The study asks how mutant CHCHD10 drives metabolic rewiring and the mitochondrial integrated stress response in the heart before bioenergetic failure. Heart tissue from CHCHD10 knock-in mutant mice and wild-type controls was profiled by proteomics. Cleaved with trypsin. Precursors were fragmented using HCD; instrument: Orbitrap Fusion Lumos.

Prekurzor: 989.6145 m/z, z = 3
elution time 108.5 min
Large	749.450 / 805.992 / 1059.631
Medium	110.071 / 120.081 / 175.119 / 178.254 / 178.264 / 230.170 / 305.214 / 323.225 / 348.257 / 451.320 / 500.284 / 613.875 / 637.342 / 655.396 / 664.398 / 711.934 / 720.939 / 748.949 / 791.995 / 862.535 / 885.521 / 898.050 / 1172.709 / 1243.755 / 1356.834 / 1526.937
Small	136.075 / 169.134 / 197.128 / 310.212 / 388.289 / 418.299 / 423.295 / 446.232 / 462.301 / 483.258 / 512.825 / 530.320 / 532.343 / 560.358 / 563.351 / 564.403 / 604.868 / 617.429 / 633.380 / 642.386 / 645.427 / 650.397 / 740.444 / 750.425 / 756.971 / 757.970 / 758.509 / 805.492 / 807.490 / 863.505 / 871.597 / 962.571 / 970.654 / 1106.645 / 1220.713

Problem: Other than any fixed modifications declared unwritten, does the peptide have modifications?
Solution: Yes; a TMTpro tag on the N-terminus and a TMTpro tag on K1.

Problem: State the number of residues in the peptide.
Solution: Residues: 21.

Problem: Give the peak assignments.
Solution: 749.45 [b8++]; 1059.63 [y9]; 805.99 [b9++]; 664.40 [b6++]; 720.94 [b7++]; 500.28 [y4]; 305.21 [cleaved tag]; 1243.76 [y11]; 862.54 [b10++]; 1172.71 [y10]; 711.93 [b7-H2O++]; 175.12 [y1]; 655.40 [b6-H2O++]; 898.05 [b11++]; 613.88 [b5++]; 110.07 [H immonium]; 637.34 [y5]; 1526.94 [y14]; 1356.83 [y12]; 560.36 [int PVIIH]; 197.13 [int PV]; 512.83 [b3++]; 563.35 [b4++]; 310.21 [int IPV]; 750.43 [y6]; 169.13 [int PV-CO]; 483.26 [y4-NH3]; 530.32 [y9++]; 423.30 [int IPVI]; 863.51 [y7]; 604.87 [b5-H2O++]; 962.57 [y8]; 462.30 [b2++]; 1106.65 [y20-H2O++]; 740.44 [b8-H2O++]

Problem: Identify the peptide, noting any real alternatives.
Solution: [TMTpro]-K[TMTpro]WTTTTLGLLAIPVIIHPIDR
Certainty: probable

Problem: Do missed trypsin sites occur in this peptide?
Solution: 1 altogether: after K1.

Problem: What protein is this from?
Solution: Mitochondrial fission process protein 1 (Mtfp1, Q9CRB8), residues 123 to 143.